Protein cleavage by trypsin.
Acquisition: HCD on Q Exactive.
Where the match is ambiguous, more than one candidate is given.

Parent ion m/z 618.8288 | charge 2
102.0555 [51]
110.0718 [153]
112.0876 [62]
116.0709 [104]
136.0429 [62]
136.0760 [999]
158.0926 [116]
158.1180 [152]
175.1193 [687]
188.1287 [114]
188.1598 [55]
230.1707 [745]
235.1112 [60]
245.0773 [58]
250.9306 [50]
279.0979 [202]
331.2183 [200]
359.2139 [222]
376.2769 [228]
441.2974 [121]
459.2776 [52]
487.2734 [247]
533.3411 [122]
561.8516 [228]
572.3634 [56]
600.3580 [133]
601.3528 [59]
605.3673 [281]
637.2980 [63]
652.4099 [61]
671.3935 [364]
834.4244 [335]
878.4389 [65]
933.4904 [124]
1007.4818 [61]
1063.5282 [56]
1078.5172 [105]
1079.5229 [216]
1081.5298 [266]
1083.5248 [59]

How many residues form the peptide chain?
8 residues long.

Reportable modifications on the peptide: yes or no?
Yes, the peptide carries a TMT 6/10/11-plex tag on the N-terminus and dioxidation on M5.

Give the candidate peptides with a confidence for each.
[TMT6plex]-EQLAM[Dioxidation]VER, probability 90%

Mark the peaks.
  102.0555 imm E
  112.0876 imm R-NH3
  158.0926 y1-NH3
  175.1193 y1
  230.1707 intact tag
  331.2183 a1
  359.2139 b1
  459.2776 a2
  487.2734 b2
  572.3634 a3
  600.3580 b3
  637.2980 y5
  671.3935 b4
  834.4244 b5
  878.4389 y7
  933.4904 b6

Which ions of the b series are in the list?
b1, b2, b3, b4, b5 and b6.

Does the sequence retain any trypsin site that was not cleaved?
Missed cleavages: none.

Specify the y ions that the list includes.
y1, y5 and y7.

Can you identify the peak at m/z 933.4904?
m/z 933.4904, ion b6, the first 6 residues (EQLAMV), charge 1+.